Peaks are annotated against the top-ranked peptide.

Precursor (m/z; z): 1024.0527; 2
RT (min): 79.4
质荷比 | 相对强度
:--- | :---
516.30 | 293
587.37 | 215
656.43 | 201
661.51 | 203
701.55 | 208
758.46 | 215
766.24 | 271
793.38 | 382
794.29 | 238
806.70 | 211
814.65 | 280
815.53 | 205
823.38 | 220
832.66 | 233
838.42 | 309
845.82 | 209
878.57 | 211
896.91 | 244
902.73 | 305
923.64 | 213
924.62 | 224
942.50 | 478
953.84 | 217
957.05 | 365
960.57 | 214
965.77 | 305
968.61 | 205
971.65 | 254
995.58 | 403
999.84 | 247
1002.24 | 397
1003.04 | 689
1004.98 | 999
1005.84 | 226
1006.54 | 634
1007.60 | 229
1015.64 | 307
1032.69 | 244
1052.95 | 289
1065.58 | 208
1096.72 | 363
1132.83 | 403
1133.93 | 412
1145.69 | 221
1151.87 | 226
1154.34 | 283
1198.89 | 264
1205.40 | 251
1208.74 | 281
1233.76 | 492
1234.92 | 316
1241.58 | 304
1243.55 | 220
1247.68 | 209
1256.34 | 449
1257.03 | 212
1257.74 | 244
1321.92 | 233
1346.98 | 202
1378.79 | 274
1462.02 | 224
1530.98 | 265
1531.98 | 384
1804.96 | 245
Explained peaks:
587.37,y5+
902.73,y8+
1132.83,y10+
1233.76,y11+
1346.98,y12+
701.55,b8+
814.65,b9+
1145.69,b12+
1198.89,b13-H2O+
1234.92,y11+ iso1
Putative peptide: AASVAGLMITTEAMITELPK, good
Modifications: none | Elemental formula: C89H155N21O29S2 | Protein match: Chaperonin GroEL (groEL, A0A1E7YW66) | Location: 507-526 | Residues whose order the peaks leave open: A1-M8, T11-E12, A13-I15, T16-K20

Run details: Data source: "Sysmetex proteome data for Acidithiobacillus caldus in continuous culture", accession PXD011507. Taxon: Acidithiobacillus caldus. Sample conditions: strain: DSM 8584; genome: GCF_000175575.2; setting: axenic continuous culture, 38 °C; medium: Mackintosh basal salt medium with 5 mM potassium tetrathionate, pH 2.0. The proteins were cleaved with trypsin. Instrument: LTQ Orbitrap Elite, CID. Low-resolution MS/MS; allow 0.5 m/z on fragment masses.